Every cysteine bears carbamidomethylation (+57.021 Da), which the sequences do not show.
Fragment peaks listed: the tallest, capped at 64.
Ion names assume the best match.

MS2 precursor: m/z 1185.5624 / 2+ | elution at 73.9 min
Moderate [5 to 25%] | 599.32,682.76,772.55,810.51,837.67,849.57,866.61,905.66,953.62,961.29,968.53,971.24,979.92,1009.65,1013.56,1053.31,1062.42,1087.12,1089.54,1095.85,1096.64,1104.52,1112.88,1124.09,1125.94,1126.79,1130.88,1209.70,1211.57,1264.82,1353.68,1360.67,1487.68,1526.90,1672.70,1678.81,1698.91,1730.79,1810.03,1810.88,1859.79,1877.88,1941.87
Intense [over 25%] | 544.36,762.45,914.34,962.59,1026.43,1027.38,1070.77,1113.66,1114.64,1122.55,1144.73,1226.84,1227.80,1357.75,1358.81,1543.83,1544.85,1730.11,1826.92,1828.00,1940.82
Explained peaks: 866.61 -> y7+, 1113.66 -> y9+, 1226.84 -> y10+, 1357.75 -> y11+, 1543.83 -> y12+, 772.55 -> y12++, 1826.92 -> y15+, 914.34 -> y15++, 1940.82 -> y16+, 971.24 -> y16++, 1070.77 -> y18++, 544.36 -> b5+, 1013.56 -> b9+, 1144.73 -> b10+, 1859.79 -> b16+, 849.57 -> y7-NH3+, 1009.65 -> y8-NH3+, 1209.70 -> y10-NH3+, 1526.90 -> y12-NH3+, 1810.03 -> y15-NH3+, 810.51 -> b8-NH3+, 1487.68 -> b13-NH3+, 1114.64 -> y9+ isotope, 1227.80 -> y10+ isotope, 1358.81 -> y11+ isotope, 1544.85 -> y12+ isotope, 1810.88 -> y15-NH3+ isotope, 1828.00 -> y15+ isotope, 1941.87 -> y16+ isotope
Suggested sequence: MVAQNPGEWMLSCQNLNHLK
Match probability: 0.99
PTMs: only the fixed ones
Elemental formula: C101H160N30O30S3
Monoisotopic mass: 2369.1079 Da
Mass error: +1.0 ppm
Matched intensity: 63%
Cleavages seen: 9 of 19
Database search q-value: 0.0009
Protein's organism: Homo sapiens
Observed mass: 2369.110 Da
Order not fixed by the main ion series: M1-V2, A3-Q4, P6-E8, S12-C13, Q14-L16, N17-K20

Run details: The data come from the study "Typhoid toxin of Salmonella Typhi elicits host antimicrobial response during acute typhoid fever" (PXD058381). Material from Homo sapiens was analysed. Sample details: material: blood plasma, immunodepleted of 14 abundant proteins. The digesting enzyme was trypsin. Fragmentation was carried out by CID, with LTQ Orbitrap Elite as the instrument. Expect fragment mass errors of up to 0.5 m/z.